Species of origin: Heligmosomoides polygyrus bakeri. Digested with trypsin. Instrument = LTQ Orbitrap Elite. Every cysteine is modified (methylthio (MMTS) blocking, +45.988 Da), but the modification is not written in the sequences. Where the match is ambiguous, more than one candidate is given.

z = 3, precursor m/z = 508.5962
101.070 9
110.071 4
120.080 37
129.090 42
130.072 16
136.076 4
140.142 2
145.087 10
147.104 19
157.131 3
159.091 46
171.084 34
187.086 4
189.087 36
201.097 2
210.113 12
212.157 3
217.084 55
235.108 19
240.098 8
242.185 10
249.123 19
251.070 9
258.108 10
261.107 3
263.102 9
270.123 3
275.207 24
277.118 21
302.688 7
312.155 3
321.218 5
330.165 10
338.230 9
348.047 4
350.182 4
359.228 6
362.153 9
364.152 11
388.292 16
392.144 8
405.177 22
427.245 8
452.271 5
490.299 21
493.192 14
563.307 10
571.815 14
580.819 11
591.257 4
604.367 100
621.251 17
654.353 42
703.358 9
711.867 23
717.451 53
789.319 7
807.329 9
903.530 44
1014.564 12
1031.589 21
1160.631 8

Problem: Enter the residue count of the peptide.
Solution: Number of residues: 12.

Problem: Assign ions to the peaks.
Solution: y2 = 275.207, y3 = 388.292, y5 = 604.367, y5++ = 302.688, y6 = 717.451, y6++ = 359.228, y7 = 903.530, y7++ = 452.271, y8 = 1031.589, y9 = 1160.631, y9++ = 580.819, y10++ = 654.353, y11++ = 711.867, b2 = 217.084, b3 = 364.152, b4 = 493.192, b5 = 621.251, b6 = 807.329, y8-NH3 = 1014.564, y9-H2O++ = 571.815, y11-NH3++ = 703.358, b6-H2O = 789.319, a2 = 189.087, internal DF-CO = 235.108, internal EQ-H2O = 240.098, internal IK = 242.185, internal FE-CO = 249.123, internal EQ = 258.108, internal DF = 263.102, internal FE = 277.118, internal LSE-H2O = 312.155, internal LSE = 330.165, internal DFE = 392.144, internal FEQ = 405.177, internal FEQW = 591.257, Q immonium = 101.070, F immonium = 120.080, W immonium = 159.091

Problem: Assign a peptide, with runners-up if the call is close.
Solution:
1. TDFEQWLSEIKK: firm